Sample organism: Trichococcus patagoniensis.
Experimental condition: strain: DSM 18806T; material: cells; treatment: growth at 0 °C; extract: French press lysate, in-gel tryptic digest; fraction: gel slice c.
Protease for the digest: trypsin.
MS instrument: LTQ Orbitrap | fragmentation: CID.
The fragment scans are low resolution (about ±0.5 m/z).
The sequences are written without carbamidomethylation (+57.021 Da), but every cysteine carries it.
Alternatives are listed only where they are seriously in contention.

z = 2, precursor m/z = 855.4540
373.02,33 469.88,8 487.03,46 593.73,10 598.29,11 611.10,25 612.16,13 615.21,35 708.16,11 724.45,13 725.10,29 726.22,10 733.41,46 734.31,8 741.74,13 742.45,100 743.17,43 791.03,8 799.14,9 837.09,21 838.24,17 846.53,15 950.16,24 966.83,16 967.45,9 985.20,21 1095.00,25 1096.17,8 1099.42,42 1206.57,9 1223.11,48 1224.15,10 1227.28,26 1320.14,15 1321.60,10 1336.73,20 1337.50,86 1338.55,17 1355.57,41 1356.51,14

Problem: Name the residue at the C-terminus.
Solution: K (lysine).

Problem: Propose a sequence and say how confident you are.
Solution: IIQQQNELQQNPEK [99%]

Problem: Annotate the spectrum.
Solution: 373.02 is y3+, 487.03 is y4+, 615.21 is y5+, 743.17 is y6+, 985.20 is y8+, 1099.42 is y9+, 1227.28 is y10+, 1355.57 is y11+, 742.45 is y12++, 611.10 is b5+, 967.45 is b8+, 1337.50 is b11+, 733.41 is y12-H2O++, 708.16 is b6-NH3+, 837.09 is b7-NH3+, 950.16 is b8-NH3+, 1206.57 is b10-NH3+, 725.10 is b6+ or y6-H2O+, 846.53 is precursor-H2O++, 1338.55 is b11+ iso1, 1356.51 is y11+ iso1